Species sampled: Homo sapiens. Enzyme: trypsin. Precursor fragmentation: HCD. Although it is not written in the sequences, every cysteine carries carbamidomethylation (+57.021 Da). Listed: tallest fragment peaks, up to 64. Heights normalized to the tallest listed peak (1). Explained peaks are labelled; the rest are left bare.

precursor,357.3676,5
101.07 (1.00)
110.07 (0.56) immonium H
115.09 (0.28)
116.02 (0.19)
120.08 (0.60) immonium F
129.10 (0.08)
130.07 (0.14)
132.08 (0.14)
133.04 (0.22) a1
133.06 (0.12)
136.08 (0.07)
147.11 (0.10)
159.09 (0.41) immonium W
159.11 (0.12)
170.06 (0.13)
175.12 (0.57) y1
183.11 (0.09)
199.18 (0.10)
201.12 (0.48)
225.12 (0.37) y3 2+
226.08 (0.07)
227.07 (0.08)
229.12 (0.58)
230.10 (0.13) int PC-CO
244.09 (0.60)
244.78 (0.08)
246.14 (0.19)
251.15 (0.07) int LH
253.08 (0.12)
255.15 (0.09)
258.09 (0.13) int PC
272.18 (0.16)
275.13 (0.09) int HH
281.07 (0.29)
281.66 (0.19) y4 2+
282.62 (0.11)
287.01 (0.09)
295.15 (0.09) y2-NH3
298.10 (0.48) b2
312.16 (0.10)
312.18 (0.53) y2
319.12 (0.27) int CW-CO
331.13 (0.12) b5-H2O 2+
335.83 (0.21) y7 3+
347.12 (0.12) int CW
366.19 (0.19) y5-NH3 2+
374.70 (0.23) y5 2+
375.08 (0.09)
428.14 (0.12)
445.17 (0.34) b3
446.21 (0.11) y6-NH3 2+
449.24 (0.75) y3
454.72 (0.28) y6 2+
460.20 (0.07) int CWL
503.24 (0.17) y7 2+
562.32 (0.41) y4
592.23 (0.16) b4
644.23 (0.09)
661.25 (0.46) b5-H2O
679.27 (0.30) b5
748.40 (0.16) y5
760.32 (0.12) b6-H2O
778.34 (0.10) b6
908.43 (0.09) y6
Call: CHFFSVPCWLHHR
Estimated confidence: secure
Modified residues: only the fixed ones | Chemical formula: C82H111N25O17S2 | Theoretical neutral mass: 1781.8031 Da | Explained intensity: 61% | Bond coverage: 11 of 12 | From protein: Napsin-A (NAPSA, O96009) | Position in protein: 109-121 | Taxon: Homo sapiens | Observed mass: 1781.802 Da | Stretches of unproven order: C1-H2